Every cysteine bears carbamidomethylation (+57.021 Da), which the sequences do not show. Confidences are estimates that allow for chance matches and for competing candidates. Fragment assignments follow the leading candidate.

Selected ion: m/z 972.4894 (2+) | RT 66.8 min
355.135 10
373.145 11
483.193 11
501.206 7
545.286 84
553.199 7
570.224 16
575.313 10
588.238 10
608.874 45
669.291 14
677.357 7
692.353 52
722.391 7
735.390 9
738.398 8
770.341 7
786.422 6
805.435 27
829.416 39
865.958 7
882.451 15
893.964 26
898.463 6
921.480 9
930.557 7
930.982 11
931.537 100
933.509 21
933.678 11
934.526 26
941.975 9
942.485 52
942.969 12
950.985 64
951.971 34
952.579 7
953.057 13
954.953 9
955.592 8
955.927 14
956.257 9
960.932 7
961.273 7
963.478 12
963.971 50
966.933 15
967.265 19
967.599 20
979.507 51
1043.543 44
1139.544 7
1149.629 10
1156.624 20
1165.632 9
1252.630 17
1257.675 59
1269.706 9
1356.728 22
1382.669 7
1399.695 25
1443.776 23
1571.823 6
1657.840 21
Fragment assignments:
* 545.286 = y4
* 692.353 = y5
* 805.435 = y6
* 942.485 = y7
* 1043.543 = y8
* 1156.624 = y9
* 1257.675 = y10
* 1356.728 = y11
* 1443.776 = y12
* 722.391 = y12^2
* 1571.823 = y13
* 786.422 = y13^2
* 893.964 = y16^2
* 373.145 = b4
* 501.206 = b5
* 588.238 = b6
* 1139.544 = b11
* 1252.630 = b12
* 1399.695 = b13
* 355.135 = b4-18
* 483.193 = b5-18
* 570.224 = b6-18
* 669.291 = b7-18
* 770.341 = b8-18
* 1382.669 = b13-17
* 963.478 = parent-18^2
* 963.971 = parent-17^2
Possible sequences:
- (carb)-NGGTQSVTLTHLFPLCR | almost certain
Mods: carbamylation on the N-terminus
Calculated mass: 1942.9683 Da
Precursor mass error: -2.1 ppm
Intensity explained: 48%
From protein: Helicase MOV-10 (MOV10, Q9HCE1)
Protein positions: 157-173
Protein's organism: Homo sapiens
Measured neutral mass: 1942.964 Da
Residues whose order the peaks leave open: G2-T4, P14-R17

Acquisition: Sample species: Homo sapiens. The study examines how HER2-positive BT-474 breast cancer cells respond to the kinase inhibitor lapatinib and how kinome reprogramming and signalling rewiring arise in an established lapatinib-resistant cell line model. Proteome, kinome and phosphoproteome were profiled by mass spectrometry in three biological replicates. Conditions of this sample: strain: BT-474; material: cultured breast cancer cells; extract: full proteome, hydrophilic strong anion exchange fractionation; fraction: 1. Protein cleavage by trypsin. The method of fragmentation was HCD.